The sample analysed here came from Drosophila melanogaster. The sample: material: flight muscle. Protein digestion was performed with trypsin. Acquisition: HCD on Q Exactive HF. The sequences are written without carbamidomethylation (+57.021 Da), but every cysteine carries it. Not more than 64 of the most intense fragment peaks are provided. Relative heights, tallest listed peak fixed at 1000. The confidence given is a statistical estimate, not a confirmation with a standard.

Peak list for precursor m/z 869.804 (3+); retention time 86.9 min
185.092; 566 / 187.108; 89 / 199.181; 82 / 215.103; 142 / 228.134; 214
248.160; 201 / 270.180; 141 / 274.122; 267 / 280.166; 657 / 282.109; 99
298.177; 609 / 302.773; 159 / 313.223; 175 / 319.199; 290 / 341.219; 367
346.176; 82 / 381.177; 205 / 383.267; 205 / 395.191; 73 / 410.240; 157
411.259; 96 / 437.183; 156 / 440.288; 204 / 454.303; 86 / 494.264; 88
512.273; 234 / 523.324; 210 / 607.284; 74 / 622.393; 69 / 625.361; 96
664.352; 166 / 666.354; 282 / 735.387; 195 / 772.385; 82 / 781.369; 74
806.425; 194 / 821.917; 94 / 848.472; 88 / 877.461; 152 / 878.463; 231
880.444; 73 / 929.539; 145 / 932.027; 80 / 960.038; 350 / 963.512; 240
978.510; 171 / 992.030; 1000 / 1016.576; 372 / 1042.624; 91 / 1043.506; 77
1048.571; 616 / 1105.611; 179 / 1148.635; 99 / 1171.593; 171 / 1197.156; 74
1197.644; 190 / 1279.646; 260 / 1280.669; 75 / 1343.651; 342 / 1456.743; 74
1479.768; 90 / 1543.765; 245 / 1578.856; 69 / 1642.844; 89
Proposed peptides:
1. VDPSIIGGLIVSIGDKYVDM(+15.99)SIATK (confident)
Chemical formula: C116H195N27O38S; Share of listed intensity explained: 68%; Backbone bonds with an ion: 17 of 24; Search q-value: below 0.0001
Peak annotations: 248.160 y2; 319.199 y3; 666.354 y6; 781.369 y7; 880.444 y8; 1043.506 y9; 1171.593 y10; 1343.651 y12; 1456.743 y13; 1543.765 y14; 772.385 y14^2; 1642.844 y15; 821.917 y15^2; 878.463 y16^2; 963.512 y18^2; 992.030 y19^2; 1048.571 y20^2; 1148.635 y22^2; 1197.156 y23^2; 215.103 b2; 512.273 b5; 625.361 b6; 1279.646 y12-CH4SO; 1479.768 y14-CH4SO; 1016.576 y20-CH4SO^2; 381.177 b4-H2O; 494.264 b5-H2O; 187.108 a2; 848.472 p-CH4SO^3; 185.092 int PS; 228.134 int IGG; 280.166 int PSI-H2O; 298.177 int PSI; 341.219 int IIGG; 383.267 int GLIV; 411.259 int PSII